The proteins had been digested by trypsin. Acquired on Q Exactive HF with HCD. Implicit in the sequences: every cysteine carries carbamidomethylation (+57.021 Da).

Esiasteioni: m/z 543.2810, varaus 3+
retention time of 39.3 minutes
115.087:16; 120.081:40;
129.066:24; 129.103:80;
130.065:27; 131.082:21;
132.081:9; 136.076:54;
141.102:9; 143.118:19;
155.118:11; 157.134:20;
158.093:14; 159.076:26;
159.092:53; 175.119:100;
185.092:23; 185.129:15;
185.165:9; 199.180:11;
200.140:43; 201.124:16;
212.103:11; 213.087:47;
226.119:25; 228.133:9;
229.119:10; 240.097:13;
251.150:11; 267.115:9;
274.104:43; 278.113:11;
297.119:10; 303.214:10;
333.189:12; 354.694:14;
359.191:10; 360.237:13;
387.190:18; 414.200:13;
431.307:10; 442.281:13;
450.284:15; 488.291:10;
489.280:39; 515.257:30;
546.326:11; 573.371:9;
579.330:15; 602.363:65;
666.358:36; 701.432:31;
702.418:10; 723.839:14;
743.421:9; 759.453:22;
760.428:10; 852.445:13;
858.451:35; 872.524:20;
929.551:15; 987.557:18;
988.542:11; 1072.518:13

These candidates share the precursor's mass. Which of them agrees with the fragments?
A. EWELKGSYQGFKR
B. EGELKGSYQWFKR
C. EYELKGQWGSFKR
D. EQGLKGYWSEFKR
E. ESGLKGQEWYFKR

The answer is D, EQGLKGYWSEFKR.

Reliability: 99%
Matched peaks: immonium F at 120.081; immonium Y at 136.076; y1-NH3 at 158.093; immonium W at 159.092; y1 at 175.119; b2-H2O at 240.097; b3-H2O at 297.119; y2 at 303.214; y3 at 450.284; y4 at 579.330; y5 at 666.358; y6 at 852.445; y8 at 1072.518